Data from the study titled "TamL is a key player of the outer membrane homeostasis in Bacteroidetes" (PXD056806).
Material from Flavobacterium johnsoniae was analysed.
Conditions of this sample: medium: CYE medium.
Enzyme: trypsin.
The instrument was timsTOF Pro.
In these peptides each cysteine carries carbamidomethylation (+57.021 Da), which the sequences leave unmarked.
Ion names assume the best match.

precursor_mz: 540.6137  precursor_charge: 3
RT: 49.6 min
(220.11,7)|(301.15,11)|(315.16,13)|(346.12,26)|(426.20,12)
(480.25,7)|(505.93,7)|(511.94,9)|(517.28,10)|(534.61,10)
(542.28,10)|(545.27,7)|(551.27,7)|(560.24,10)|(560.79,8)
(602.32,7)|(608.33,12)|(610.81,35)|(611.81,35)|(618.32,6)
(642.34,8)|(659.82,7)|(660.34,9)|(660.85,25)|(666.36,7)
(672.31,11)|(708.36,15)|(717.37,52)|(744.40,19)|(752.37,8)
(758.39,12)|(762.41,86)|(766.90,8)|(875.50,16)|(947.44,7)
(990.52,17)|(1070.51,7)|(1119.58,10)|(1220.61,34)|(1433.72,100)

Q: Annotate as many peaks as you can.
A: 480.25 is y4 | 762.41 is y7 | 875.50 is y8 | 990.52 is y9 | 1220.61 is y11 | 610.81 is y11^2 | 660.34 is y12^2 | 1433.72 is y13 | 717.37 is y13^2 | 766.90 is y14^2 | 744.40 is y7-H2O | 708.36 is y13-H2O^2 | 758.39 is y14-NH3^2 | 534.61 is precursor-H2O^3 | 346.12 is int(TED) | 545.27 is int(PGKDF)

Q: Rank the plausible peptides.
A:
1. SVNVTEDLPGKDFAK - 0.99

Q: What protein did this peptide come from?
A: Chromosome partitioning protein ParA (SAMN05444388_10241, A0A1M6XSP6), residues 257 to 271.

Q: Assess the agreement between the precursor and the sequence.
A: The theoretical value, m/z 540.6140, yields a relative error of -0.6 ppm.